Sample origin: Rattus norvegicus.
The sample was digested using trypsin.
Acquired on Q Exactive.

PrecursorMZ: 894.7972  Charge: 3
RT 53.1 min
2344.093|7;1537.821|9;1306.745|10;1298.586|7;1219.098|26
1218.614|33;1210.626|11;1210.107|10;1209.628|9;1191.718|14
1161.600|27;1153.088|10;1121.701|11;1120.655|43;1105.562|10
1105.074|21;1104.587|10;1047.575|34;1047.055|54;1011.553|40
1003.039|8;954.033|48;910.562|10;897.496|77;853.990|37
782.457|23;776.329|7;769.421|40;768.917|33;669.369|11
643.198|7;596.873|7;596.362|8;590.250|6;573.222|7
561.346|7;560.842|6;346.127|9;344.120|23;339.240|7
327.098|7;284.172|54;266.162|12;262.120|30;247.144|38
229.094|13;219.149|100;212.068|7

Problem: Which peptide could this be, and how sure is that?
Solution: VFNNDADLSGITEDAPLKLSQAVHK
Probability correct: 0.99

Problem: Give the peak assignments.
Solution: 219.149: a2, 897.496: y17 2+, 284.172: y2, 1047.055: y20 2+, 954.033: y18 2+, 769.421: y14 2+ 13C, 1011.553: y19 2+, 247.144: b2, 853.990: y16 2+, 768.917: y14 2+, 1218.614: y23 2+, 262.120: FN internal, 1161.600: y22 2+, 782.457: y7, 344.120: NND internal, 1191.718: y11, 229.094: NN internal, 266.162: y2-H2O, 669.369: y6, 1306.745: y12, 910.562: y8, 1210.107: y23-NH3 2+, 1104.587: y21 2+, 1153.088: y22-NH3 2+, 1209.628: y23-H2O 2+, 346.127: TED internal, 1003.039: y19-NH3 2+, 596.362: y11 2+, 339.240: PLK internal, 573.222: b5-NH3, 561.346: y10 2+ 13C, 776.329: b7, 590.250: b5, 560.842: y10 2+

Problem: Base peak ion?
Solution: Ion a2 is the peak at m/z 219.149: the first 2 residues (VF), charge 1+, minus CO.

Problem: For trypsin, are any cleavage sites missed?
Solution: 1 left uncut: after K18.